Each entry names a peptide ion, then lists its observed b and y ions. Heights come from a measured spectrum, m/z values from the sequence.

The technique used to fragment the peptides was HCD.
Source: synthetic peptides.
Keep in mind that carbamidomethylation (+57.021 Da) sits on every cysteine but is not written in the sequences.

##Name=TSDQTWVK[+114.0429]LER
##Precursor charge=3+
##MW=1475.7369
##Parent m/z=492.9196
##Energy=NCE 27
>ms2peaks
175.119, 20.0 "y1"
189.087, 24.0 "b2"
304.114, 4.0 "b3"
304.162, 24.0 "y2"
330.195, 25.0 "y4^2"
379.730, 23.0 "y5^2"
417.246, 57.0 "y3"
432.173, 11.0 "b4"
472.769, 12.0 "y6^2"
523.293, 8.0 "y7^2"
533.220, 9.0 "b5"
587.322, 6.0 "y8^2"
644.836, 15.0 "y9^2"
659.383, 100.0 "y4"
688.352, 21.0 "y10^2"
719.299, 9.0 "b6"
758.452, 62.0 "y5"
944.531, 29.0 "y6"
1045.579, 22.0 "y7"

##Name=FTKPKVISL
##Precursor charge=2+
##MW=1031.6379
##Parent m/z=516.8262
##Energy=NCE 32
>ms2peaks
132.102, 25.0 "y1"
219.134, 88.0 "y2"
249.123, 26.0 "b2"
328.721, 1.0 "y6^2"
332.218, 4.0 "y3"
351.221, 5.0 "b6^2"
377.218, 5.0 "b3"
392.768, 20.0 "y7^2"
407.763, 10.0 "b7^2"
431.286, 2.0 "y4"
443.292, 8.0 "y8^2"
451.279, 10.0 "b8^2"
559.381, 6.0 "y5"
602.366, 5.0 "b5"
656.434, 100.0 "y6"
701.434, 24.0 "b6"
784.529, 42.0 "y7"
814.519, 31.0 "b7"
885.577, 16.0 "y8"
901.551, 8.0 "b8"

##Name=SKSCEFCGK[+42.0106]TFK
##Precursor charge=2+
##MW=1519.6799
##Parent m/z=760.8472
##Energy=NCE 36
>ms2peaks
147.113, 55.0 "y1"
216.134, 100.0 "b2"
294.181, 52.0 "y2"
303.166, 34.0 "b3"
395.229, 53.0 "y3"
565.334, 23.0 "y4"
622.356, 59.0 "y5"
717.331, 7.0 "y11^2"
739.308, 7.0 "b6"
782.387, 49.0 "y6"
929.455, 53.0 "y7"
1058.498, 34.0 "y8"
1218.528, 26.0 "y9"
1305.560, 59.0 "y10"